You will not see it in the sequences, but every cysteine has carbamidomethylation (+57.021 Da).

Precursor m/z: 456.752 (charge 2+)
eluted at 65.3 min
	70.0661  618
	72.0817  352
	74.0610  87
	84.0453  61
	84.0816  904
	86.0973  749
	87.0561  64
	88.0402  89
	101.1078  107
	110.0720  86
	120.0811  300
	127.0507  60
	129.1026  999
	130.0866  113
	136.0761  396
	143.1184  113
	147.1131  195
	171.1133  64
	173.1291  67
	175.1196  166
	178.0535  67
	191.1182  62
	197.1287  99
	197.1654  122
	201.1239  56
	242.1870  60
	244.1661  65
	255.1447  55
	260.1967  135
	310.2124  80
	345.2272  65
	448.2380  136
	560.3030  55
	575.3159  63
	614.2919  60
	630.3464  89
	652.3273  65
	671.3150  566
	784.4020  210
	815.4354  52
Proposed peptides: {"KIGFYER": "98%"}
PTMs: none
Calculated mass: 911.4865 Da
Share of listed intensity explained: 48%
Observed mass: 911.489 Da
Peak identities: 175.1196 [y1], 614.2919 [y4], 671.3150 [y5], 784.4020 [y6], 242.1870 [b2], 101.1078 [a1], 448.2380 [parent-NH3++], 84.0453 [imm. E-H2O], 84.0816 [imm. K-NH3], 86.0973 [imm. L/I], 120.0811 [imm. F], 136.0761 [imm. Y]

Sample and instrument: The sample comes from Saccharomyces cerevisiae. Sample conditions: treatment: anti-FLAG pull-down (bait Xrn1-FLAG); extract: SDS-PAGE in-gel tryptic digest. The protease here was trypsin. The instrument in this experiment was Q Exactive; ions were fragmented by HCD.